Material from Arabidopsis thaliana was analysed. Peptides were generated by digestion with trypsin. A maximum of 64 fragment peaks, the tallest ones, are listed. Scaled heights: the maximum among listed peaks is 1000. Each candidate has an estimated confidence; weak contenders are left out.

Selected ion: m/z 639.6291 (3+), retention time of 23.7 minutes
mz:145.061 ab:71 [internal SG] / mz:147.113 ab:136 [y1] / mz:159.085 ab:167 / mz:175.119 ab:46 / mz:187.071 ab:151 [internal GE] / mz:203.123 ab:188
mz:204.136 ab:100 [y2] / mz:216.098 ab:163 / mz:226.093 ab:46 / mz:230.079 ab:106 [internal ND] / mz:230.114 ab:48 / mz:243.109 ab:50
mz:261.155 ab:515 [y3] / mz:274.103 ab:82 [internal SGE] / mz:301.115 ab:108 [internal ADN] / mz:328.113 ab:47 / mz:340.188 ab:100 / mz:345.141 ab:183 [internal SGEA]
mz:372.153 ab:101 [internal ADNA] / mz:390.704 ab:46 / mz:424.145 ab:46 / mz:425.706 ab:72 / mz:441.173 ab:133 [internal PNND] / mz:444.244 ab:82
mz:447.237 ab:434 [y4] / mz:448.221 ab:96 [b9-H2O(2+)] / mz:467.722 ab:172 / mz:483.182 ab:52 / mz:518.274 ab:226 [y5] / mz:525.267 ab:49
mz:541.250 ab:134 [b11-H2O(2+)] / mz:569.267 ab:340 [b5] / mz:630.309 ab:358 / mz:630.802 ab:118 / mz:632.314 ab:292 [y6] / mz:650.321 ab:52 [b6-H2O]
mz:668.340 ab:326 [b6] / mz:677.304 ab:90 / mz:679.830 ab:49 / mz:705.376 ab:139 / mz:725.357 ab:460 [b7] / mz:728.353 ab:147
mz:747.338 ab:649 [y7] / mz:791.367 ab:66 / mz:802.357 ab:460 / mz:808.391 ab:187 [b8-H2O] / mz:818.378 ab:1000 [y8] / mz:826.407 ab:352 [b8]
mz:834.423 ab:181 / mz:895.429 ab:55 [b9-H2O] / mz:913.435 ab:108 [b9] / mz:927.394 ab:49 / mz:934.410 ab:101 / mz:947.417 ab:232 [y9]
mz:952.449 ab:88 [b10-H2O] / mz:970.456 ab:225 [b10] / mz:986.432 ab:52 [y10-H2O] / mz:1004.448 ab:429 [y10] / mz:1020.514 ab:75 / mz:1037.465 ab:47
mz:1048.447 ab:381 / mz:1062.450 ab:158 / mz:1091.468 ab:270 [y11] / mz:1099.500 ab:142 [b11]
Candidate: KPNNDVGTSGEADNAWGGK, probability 0.99
Modifications: none
Chemical formula: C79H121N25O31
Calculated monoisotopic mass: 1915.8660 Da
Precursor mass error: -0.3 ppm
Order not shown by the fragments: K1-D5